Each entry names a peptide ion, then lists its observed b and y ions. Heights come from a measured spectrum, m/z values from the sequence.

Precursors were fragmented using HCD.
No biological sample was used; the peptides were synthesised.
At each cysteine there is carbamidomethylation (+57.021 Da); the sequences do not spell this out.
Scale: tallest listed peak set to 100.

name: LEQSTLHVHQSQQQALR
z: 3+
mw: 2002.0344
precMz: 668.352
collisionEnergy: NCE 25
peak_mz: [175.119,243.134,288.203,359.240,371.193,458.225,479.757,487.299,523.275,548.286,559.272,587.304,597.821,615.357,630.820,666.350,672.356,694.849,722.892,743.416,758.879,773.416,809.415,816.932,822.908,830.448,858.427,880.961,908.484,914.969,945.482,958.506,1045.542,1095.565,1194.634]
rel: [6,75,2,4,19,4,5,5,6,16,2,13,11,9,5,42,2,5,24,5,3,26,5,85,2,13,2,100,4,2,25,8,4,6,2]
label: ["y1","b2","y2","y3","b3","b4","y8++","y4","b9++","y9++","b5","b10++","y10++","y5","b11++","y11++","b6","b12++","y12++","y6","b13++","y13++","b7","y14++","b14++","y7","b15++","y15++","b8","b16++","y16++","y8","b9","y9","y10"]

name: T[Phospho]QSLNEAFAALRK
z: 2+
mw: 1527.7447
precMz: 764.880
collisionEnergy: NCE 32
peak_mz: [147.113,303.214,310.080,397.112,416.298,487.335,510.285,558.372,566.827,610.343,674.373,705.441,776.478,905.520,1019.563,1132.647,1219.679,1347.738]
rel: [6,17,8,3,12,32,4,43,9,20,13,63,77,45,100,88,65,6]
label: ["y1","y2","b2","b3","y3","y4","y9++","y5","y10++","y11++","y12++","y6","y7","y8","y9","y10","y11","y12"]

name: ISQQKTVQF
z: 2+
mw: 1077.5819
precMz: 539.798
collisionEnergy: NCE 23
peak_mz: [166.086,201.123,294.145,329.182,343.695,393.213,439.740,457.259,483.256,494.261,585.336,622.356,686.383,750.414,785.452,878.473,913.510,965.505]
rel: [41,29,50,8,2,7,71,100,36,4,12,24,11,46,68,28,40,49]
label: ["y1","b2","y2","b3","b6++","y3","y7++","b8++","y8++","y4","b5","y5","b6","y6","b7","y7","b8","y8"]